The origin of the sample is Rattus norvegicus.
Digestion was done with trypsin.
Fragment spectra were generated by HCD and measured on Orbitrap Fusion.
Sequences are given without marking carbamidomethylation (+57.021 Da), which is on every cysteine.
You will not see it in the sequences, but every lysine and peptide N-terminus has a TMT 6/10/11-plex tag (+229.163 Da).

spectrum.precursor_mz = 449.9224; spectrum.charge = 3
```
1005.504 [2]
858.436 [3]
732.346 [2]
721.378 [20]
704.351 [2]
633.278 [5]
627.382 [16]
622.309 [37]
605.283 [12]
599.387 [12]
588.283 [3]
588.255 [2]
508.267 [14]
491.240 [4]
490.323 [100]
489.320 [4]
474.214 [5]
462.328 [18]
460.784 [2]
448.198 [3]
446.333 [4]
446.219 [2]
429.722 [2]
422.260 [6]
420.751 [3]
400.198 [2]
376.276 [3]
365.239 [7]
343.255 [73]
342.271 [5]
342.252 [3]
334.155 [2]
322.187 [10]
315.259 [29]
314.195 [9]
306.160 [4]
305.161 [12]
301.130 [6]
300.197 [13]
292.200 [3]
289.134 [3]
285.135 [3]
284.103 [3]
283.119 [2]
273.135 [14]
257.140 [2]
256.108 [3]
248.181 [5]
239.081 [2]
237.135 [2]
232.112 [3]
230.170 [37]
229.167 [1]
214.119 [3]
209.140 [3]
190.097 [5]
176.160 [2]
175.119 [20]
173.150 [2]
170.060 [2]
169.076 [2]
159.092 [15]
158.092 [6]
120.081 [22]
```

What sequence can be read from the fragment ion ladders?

Precursor m/z 449.9224, charge 3+, neutral mass 1346.745 Da.

y series (read from the C-terminus; start 19.018, water plus a proton):
y1 175.119: +156.101 = R
y2 322.187: +147.068 = F
y3 508.267: +186.080 = W
y4 622.309: +114.042 = N
y5 721.378: +99.069 = V
y6 858.436: +137.058 = H
y7 1005.504: +147.068 = F
Last y -> MH+ (whole peptide): 342.25 = L/I with the terminal +229.16

b series, N-terminal end first, starting from the mass of a proton (1.007):
b1 343.255: +342.248 = L/I with the terminal +229.16
b2 490.323: +147.068 = F
b3 627.382: +137.059 = H

The matched peptide reads IFHVNWFR and has a calculated mass of 1346.745 Da. The steps do not tell L from I, so the letters chosen there are not shown by the ladders.

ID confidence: near certain
Interpreted peaks: 120.08 = imm F | 158.09 = y1-17 | 159.09 = imm W | 175.12 = y1 | 209.14 = HV-28 internal | 214.12 = VN internal | 230.17 = intact tag | 237.14 = HV internal | 257.14 = FH-28 internal | 273.14 = NW-28 internal | 285.14 = FH internal | 301.13 = NW internal | 305.16 = y2-17 | 306.16 = WF-28 internal | 314.20 = b3^2 | 315.26 = a1 | 322.19 = y2 | 334.16 = WF internal | 343.26 = b1 | 400.20 = VNW internal | 420.75 = b5^2 | 429.72 = y6^2 | 448.20 = NWF internal | 462.33 = a2 | 490.32 = b2 | 491.24 = y3-17 | 508.27 = y3 | 599.39 = a3 | 605.28 = y4-17 | 622.31 = y4 | 627.38 = b3 | 704.35 = y5-17 | 721.38 = y5 | 858.44 = y6 | 1005.50 = y7